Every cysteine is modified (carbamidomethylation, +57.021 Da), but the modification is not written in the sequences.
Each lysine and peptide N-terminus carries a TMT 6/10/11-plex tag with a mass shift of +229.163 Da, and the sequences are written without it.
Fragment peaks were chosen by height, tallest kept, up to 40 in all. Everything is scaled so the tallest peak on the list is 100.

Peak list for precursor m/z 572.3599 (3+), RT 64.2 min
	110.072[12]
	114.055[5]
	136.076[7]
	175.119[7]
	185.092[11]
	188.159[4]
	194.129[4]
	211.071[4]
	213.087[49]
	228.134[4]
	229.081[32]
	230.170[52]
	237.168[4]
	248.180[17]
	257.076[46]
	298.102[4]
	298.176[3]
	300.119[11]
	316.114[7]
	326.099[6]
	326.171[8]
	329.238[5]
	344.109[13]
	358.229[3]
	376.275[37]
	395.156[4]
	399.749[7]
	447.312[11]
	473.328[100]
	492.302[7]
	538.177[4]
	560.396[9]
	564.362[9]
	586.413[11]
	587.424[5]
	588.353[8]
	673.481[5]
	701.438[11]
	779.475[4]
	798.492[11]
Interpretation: unknown

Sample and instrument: Sample species: Bos taurus. Conditions of this sample: material: serum. Proteins were proteolysed with trypsin. The instrument used was Q Exactive.